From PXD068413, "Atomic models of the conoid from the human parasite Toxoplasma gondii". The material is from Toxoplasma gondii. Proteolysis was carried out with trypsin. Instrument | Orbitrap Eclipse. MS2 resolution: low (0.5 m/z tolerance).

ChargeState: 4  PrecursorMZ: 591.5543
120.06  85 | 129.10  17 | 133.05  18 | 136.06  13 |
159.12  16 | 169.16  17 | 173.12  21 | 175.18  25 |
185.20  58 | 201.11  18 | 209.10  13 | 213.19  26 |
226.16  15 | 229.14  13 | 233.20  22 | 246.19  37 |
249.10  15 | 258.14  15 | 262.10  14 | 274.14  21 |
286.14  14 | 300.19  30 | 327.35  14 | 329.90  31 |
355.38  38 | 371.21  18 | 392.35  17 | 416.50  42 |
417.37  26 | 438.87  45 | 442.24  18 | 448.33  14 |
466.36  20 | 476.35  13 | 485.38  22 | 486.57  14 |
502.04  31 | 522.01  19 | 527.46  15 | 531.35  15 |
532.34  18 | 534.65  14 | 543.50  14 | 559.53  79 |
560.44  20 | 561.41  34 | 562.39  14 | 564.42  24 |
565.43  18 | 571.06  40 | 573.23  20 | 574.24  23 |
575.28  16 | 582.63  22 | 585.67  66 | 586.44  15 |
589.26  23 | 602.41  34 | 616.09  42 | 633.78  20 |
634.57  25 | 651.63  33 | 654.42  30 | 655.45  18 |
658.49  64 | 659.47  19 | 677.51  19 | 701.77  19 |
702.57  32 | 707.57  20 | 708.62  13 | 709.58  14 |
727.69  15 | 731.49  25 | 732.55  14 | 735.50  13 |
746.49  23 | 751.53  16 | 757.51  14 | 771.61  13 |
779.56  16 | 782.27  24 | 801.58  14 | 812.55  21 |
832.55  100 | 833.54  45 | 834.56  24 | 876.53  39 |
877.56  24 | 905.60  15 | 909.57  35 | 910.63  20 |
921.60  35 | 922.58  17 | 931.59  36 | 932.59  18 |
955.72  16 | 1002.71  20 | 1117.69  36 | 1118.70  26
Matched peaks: {"175.18": "y_1 +R", "416.50": "y_3 +IK", "531.35": "y_4 +D", "602.41": "y_5 +A", "731.49": "y_6 +E", "832.55": "y_7 +T", "931.59": "y_8 +V", "466.36": "y_8++", "1002.71": "y_9 +A", "502.04": "y_9++", "1117.69": "y_10 +D", "559.53": "y_10++", "616.09": "y_11++ +I", "651.63": "y_12++ +A", "571.06": "y_15+++ +FC(cam)T", "213.19": "b_2 +VI", "300.19": "b_3 +S", "654.42": "b_6 +PQE", "801.58": "b_7 +F", "185.20": "a_2", "120.06": "immonium F", "732.55": "y_6 13C", "833.54": "y_7 13C", "932.59": "y_8 13C", "1118.70": "y_10 13C"}
Peptide: VISPQEFC(cam)TAIDAVTEADIKR
How sure: 0.99
Not ruled out: none
Molecular formula: C102H167N27O35S; Precursor error: +1.8 ppm; Cleavages seen: 15 of 20; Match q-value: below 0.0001; From protein: Peptidase M16, alpha subunit, putative (TGME49_202680, S8GED8); Protein's organism: Toxoplasma gondii; Measured neutral mass: 2362.188 Da; Order taken from the database: V1-I2, P4-E6, C8-T9, I19-K20